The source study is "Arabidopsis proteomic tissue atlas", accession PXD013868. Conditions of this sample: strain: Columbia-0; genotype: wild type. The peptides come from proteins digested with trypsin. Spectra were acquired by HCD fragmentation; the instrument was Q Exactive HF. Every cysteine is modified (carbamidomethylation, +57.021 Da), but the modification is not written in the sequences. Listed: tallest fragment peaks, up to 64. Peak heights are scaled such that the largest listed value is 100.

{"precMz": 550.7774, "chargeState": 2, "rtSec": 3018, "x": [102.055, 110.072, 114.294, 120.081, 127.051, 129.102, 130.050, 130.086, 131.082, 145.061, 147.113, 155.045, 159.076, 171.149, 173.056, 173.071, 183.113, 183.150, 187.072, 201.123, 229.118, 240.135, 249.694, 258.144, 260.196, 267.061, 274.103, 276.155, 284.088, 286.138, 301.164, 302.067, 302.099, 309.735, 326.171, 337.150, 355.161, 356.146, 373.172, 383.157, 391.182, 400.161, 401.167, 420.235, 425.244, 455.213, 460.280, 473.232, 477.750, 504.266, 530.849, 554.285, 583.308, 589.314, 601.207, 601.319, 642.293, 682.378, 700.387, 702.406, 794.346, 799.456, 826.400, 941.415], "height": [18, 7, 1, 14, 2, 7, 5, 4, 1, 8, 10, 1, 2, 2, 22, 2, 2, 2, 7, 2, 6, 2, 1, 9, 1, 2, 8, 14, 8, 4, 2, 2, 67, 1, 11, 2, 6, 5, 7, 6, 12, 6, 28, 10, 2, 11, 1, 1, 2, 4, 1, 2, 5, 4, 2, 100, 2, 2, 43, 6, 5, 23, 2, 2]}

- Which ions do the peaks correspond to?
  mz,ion
102.055,imm E
129.102,y1-H2O
130.086,y1-NH3
145.061,a2
147.113,y1
155.045,b2-H2O
159.076,int. GE-CO
173.056,b2
187.072,int. GE
201.123,int. EV-CO
229.118,int. EV
258.144,y2-H2O
274.103,a3
276.155,y2
284.088,b3-H2O
286.138,int. GEV
301.164,y5++
302.099,b3
326.171,int. PLD
373.172,y3-H2O
383.157,b4-H2O
391.182,y3
401.167,b4
455.213,int. PLDE
504.266,y4
583.308,y5-H2O
601.319,y5
682.378,y6-H2O
700.387,y6
799.456,y7

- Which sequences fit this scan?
  DGEVVPLDEK (confidence 0.99)

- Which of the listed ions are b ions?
  b2, b3 and b4.